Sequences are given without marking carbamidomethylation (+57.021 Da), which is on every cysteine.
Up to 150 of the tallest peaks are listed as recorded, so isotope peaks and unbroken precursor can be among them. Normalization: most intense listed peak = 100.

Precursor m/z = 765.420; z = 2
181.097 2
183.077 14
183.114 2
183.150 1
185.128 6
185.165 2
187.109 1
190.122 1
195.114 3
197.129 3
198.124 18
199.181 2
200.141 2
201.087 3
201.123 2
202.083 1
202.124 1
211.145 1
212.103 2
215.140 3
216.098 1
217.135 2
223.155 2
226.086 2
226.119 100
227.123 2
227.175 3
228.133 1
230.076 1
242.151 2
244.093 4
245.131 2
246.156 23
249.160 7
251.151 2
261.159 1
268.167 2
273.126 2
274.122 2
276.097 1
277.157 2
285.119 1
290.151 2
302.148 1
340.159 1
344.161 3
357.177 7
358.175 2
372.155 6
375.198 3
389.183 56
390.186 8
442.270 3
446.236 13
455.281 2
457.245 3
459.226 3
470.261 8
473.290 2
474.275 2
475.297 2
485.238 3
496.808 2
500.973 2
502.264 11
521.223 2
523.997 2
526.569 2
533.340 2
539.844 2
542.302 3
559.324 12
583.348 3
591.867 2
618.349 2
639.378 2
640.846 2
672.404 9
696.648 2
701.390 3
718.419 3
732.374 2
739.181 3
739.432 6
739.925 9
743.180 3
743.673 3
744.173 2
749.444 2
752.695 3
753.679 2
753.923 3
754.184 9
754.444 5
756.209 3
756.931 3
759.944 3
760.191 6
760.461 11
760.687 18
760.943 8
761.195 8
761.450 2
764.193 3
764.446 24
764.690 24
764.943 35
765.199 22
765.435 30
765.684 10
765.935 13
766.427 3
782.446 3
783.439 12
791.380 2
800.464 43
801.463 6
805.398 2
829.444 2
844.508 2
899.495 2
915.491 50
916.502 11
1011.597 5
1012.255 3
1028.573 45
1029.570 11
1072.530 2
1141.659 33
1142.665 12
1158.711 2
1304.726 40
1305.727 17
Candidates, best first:
  [Delta:H(2)C(2)]-AQYLIDQLLAEAR, probability 0.85
Modified residues: an acetaldehyde adduct on the N-terminus; Monoisotopic mass: 1528.8249 Da; Intensity explained: 60%; Bonds covered: 10 of 12; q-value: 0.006; Measured neutral mass: 1528.825 Da; Residues whose order the peaks leave open: A1-Q2, A12-R13
Interpreted peaks:
b2 226.12
b3 389.18
y8 915.49
y9 1028.57
y7 800.46
y11 1304.73
y10 1141.66
y2 246.16
a2 198.12
y11 iso1 1305.73
AE-H2O internal 183.08
y4 446.24
y7-NH3 783.44
y10 iso1 1142.67
y5 559.32
y8 iso1 916.50
b4 502.26
y9 iso1 1029.57
y6 672.40
b3 iso1 390.19
LIDQ internal 470.26
YL-CO internal 249.16
IDQ internal 357.18
y7 iso1 801.46
b3-NH3 372.16
LA internal 185.13
DQ internal 244.09
y7-H2O 782.45
y3 375.20
AE internal 201.09
b4-NH3 485.24
LI internal 227.18
LI-CO internal 199.18
y3-NH3 358.18
b2 iso1 227.12
YL internal 277.16
a4 474.28
QL internal 242.15
DQ-CO internal 216.10

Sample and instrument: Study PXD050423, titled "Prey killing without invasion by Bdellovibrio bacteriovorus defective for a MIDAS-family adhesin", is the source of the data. Sample conditions: organism: Escherichia coli prey with Bdellovibrio bacteriovorus predator; strain: B. bacteriovorus HD100 Δbd0875 on E. coli S17-1; material: empty bdelloplasts enriched by Percoll gradient; genotype: predator deletion of bd0875 (MIDAS adhesin). The protease used was trypsin. Instrument = Q Exactive; fragmentation = HCD.